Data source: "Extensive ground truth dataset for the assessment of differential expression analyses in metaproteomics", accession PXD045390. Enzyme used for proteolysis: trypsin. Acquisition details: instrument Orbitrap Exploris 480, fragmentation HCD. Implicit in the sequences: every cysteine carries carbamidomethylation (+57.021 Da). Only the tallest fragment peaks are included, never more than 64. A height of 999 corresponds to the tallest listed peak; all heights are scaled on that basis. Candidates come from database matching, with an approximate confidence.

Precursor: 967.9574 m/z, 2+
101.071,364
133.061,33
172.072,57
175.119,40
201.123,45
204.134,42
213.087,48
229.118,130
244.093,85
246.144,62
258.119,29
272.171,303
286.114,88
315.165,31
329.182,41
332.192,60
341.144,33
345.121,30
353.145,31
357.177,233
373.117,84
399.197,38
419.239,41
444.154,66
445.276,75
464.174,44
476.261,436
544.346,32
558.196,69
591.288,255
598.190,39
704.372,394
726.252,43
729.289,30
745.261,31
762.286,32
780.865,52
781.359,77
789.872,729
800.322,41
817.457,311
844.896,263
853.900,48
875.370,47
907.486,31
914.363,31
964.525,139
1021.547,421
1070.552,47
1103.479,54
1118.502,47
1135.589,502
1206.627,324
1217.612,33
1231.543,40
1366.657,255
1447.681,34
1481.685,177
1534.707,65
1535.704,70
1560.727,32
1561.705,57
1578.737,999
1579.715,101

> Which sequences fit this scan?
IDQPDCANGFILDGFPR (99%)

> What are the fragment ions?
175.119 y1, 272.171 y2, 419.239 y3, 476.261 y4, 591.288 y5, 704.372 y6, 817.457 y7, 964.525 y8, 1021.547 y9, 1135.589 y10, 1206.627 y11, 1366.657 y12, 1481.685 y13, 1578.737 y14, 789.872 y14^2+, 853.900 y15^2+, 229.118 b2, 357.177 b3, 729.289 b6, 800.322 b7, 914.363 b8, 1231.543 b11, 1560.727 y14-H2O, 1561.705 y14-NH3, 780.865 y14-H2O^2+, 781.359 y14-NH3^2+, 844.896 y15-H2O^2+, 201.123 a2, 329.182 a3, 172.072 int NG, 213.087 int PD, 244.093 int DQ, 341.144 int DQP, 373.117 int PDC, 444.154 int PDCA, 558.196 int PDCAN, 101.071 Imm-Q

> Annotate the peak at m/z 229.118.
The identity of the m/z 229.118 peak is b2: the first 2 residues (ID), charge 1+.

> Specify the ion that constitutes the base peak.
Peak m/z 1578.737 -> y14: the last 14 residues (PDCANGFILDGFPR), charge 1+.